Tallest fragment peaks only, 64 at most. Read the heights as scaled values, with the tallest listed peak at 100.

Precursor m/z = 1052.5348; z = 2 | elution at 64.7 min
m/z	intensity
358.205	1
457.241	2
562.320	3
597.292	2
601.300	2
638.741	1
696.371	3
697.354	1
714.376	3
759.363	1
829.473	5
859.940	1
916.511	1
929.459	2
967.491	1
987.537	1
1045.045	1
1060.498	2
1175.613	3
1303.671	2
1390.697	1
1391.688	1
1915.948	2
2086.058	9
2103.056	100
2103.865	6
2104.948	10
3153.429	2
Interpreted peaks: 562.320 -> y6, 829.473 -> y9, 916.511 -> y10, 987.537 -> y11, 1175.613 -> y13, 1303.671 -> y14, 1390.697 -> y15, 859.940 -> y19^2, 967.491 -> y21^2, 457.241 -> b5, 601.300 -> b7, 714.376 -> b8, 929.459 -> b10, 1060.498 -> b11, 1915.948 -> y21-18, 696.371 -> b8-18, 697.354 -> b8-17
Peptide: AVSQAGSLSQMGASGPLTSLGGK
Match confidence: very high
Molecular formula: C87H150N26O32S
Mass error: -3.8 ppm
Bond coverage: 12 of 22
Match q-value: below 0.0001
Protein: Mucin-19-like isoform X1 (LOC113054251, A0A6P6KT25)
Protein positions: 361-383
Order not shown by the fragments: A1-V2, S3-Q4, G6-S7, G15-L17, T18-K23

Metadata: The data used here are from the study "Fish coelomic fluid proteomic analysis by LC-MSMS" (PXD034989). Protein cleavage by trypsin. Tandem mass spectra were obtained on timsTOF Pro.